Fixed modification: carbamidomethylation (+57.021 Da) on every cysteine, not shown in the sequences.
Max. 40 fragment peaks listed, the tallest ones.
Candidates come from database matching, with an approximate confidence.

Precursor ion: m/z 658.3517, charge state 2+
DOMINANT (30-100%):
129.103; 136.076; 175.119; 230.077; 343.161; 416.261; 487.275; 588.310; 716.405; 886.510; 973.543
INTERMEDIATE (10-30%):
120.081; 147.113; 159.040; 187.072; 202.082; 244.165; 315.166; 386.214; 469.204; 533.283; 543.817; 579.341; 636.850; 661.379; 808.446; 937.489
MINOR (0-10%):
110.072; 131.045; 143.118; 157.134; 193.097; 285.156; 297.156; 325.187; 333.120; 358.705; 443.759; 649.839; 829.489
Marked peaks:
* 175.119 = y1
* 416.261 = y4
* 588.310 = y6
* 716.405 = y7
* 358.705 = y7++
* 829.489 = y8
* 886.510 = y9
* 443.759 = y9++
* 973.543 = y10
* 487.275 = y10++
* 543.817 = y11++
* 579.341 = y12++
* 159.040 = b1
* 230.077 = b2
* 343.161 = b3
* 469.204 = b5-H2O
* 131.045 = a1
* 202.082 = a2
* 315.166 = a3
* 649.839 = prec-NH3++
Shortlist:
1) [+43.0058]-DALSGLKGDLAGR (0.99)
Mods: carbamylation on the N-terminus
Theoretical neutral mass: 1314.6892 Da
Precursor error: -0.3 ppm
Matched intensity: 63%

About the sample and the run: Organism(s): Homo sapiens. Recorded for this sample: material: lung tissue; clinical group: lung squamous cell carcinoma tumor; method: label-free LC-MS/MS, Q Exactive, basic reversed-phase fractionation; fraction: bRPLC fraction 02. The fragmentation method was HCD.